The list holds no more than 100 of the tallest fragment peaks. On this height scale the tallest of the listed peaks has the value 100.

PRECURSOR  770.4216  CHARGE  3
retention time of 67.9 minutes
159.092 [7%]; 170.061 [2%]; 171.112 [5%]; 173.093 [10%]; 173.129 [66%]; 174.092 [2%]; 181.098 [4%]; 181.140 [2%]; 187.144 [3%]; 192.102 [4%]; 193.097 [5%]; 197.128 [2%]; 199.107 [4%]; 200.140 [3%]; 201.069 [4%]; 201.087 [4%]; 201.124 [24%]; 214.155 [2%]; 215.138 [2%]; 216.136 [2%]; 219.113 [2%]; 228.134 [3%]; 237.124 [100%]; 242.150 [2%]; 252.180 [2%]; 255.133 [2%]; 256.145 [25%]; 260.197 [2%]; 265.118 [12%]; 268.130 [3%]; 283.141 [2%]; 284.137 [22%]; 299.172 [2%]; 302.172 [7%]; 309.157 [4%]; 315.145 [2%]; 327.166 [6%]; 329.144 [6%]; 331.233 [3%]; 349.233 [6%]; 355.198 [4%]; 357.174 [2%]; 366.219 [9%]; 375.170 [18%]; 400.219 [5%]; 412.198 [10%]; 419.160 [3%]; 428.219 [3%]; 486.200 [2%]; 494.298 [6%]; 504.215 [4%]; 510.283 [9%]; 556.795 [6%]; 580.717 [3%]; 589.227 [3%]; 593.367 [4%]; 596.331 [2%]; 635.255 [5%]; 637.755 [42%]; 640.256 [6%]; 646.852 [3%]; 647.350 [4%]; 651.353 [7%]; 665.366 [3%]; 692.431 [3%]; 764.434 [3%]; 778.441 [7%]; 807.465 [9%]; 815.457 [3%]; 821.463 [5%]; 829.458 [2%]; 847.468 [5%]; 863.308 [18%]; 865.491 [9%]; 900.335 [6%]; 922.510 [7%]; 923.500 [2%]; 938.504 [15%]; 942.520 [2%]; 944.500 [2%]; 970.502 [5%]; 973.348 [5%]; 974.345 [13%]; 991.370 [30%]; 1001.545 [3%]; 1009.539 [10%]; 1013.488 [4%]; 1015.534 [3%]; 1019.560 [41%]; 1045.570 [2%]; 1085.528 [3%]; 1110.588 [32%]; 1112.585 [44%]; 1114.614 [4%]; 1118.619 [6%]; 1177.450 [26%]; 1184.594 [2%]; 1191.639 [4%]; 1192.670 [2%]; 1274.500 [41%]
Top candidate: TPAPQGLLSPTQVPTGLGLDGQR(+6)
Confidence: confident, 99%
Chemical formula: C94[13C]6H167N29O33; Precursor error: -2.3 ppm; Explained intensity: 16%; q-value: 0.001; Protein match: CDK5 and ABL1 enzyme substrate 2 (CABLES2, Q9BTV7); Residues: 97-119; Measured neutral mass: 2308.243 Da; Order not shown by the fragments: T1-P2, A3-L7, P10-Q12, G18-D20, G21-Q22
Peak labels: y10 = 1019.560; y3 = 366.219; b9 = 865.491; y10^2 = 510.283; y9 = 922.510; b8 = 778.441; y6 = 651.353; y11 = 1118.619; y8 = 821.463; b9-18 = 847.468; a2 = 171.112; b2 = 199.107; b7-18 = 647.350; b2-18 = 181.098; b12 = 1191.639; b7 = 665.366; y7 = 764.434; y10-18 = 1001.545; b11-18 = 1045.570; a3 = 242.150; y1 = 181.140

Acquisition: This one is from Homo sapiens. The proteins had been digested by trypsin. Acquisition details: instrument Q Exactive Plus, fragmentation HCD.